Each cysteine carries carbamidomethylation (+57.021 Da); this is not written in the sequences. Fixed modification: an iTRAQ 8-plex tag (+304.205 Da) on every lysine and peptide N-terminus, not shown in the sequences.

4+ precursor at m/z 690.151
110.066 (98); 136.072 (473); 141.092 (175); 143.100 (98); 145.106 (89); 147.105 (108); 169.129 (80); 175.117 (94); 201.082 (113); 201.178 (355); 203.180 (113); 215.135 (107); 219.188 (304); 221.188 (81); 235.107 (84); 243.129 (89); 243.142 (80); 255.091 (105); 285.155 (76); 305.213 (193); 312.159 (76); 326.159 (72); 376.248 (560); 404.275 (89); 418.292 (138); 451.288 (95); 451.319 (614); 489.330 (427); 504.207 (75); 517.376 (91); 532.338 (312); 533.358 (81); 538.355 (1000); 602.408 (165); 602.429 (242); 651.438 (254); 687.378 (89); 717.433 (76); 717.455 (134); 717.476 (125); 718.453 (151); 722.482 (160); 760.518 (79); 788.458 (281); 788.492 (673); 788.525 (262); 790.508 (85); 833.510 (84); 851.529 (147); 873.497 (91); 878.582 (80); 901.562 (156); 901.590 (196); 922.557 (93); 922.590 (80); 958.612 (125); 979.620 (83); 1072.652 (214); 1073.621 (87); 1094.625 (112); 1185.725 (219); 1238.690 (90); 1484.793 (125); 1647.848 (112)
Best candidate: ALLN(+0.98)AIGNLELTGSYAEALSK
Match confidence: 99%
Modifications: deamidation on N4 | Elemental formula: C109[13C]14H205N29[15N]2O39 | Explained intensity: 46% | Precursor neutral mass: 2756.575 Da | Order taken from the database: E10-Y15
Peak identities:
285.155  int(IGN)
305.213  whole tag
376.248  b1
451.319  y1
489.330  b2
538.355  y2
602.408  b3
651.438  y3
717.455  b4
722.482  y4
788.492  b5
833.510  y5-H2O
851.529  y5
901.562  b6
922.557  y6
958.612  b7
1072.652  b8
1185.725  b9

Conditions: Sample: Arachis hypogaea. The enzyme used for digestion was trypsin. Note that the instrument was TripleTOF 5600.